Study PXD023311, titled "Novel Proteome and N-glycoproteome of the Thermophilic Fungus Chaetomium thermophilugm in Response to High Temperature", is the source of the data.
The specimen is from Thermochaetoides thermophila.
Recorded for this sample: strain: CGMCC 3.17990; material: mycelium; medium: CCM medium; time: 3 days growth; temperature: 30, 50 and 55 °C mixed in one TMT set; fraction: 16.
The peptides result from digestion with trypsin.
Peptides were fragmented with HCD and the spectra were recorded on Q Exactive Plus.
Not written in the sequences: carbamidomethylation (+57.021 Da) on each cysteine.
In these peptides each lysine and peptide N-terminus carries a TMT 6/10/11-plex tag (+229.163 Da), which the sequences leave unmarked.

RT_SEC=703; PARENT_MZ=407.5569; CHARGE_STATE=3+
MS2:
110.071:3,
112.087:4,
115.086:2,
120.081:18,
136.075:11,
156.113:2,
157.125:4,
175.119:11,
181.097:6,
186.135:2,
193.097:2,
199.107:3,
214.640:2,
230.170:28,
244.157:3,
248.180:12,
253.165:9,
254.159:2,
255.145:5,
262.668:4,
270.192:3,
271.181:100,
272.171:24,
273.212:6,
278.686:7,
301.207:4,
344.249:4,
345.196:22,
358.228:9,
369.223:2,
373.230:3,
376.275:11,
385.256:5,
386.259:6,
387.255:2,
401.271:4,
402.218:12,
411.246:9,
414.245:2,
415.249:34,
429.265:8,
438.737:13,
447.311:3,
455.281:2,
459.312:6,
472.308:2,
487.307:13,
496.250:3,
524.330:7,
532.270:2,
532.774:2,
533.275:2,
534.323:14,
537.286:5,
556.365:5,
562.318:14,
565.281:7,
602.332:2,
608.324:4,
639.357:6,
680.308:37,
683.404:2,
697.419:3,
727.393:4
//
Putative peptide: N[+0.9840]GYDLRPR [0.99]
Molecular formula: C50[13C]4H86N15[15N]O16; Calculated mass: 1219.6512 Da; Precursor error: -1.9 ppm; Share of listed intensity explained: 55%; Cleavages seen: 7 of 7; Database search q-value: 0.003; Taxon: Chaetomium thermophilum; Observed mass: 1219.649 Da; Stretches of unproven order: none
Interpreted peaks:
175.119 y1
272.171 y2
214.640 y3(2+)
271.181 y4(2+)
438.737 y7(2+)
345.196 b1
402.218 b2
565.281 b3
680.308 b4
254.159 y2-H2O
255.145 y2-NH3
411.246 y3-NH3
524.330 y4-NH3
262.668 y4-NH3(2+)
639.357 y5-NH3
537.286 a3
270.192 internal LR
112.087 R-NH3 immonium
136.075 Y immonium
230.170 tag ion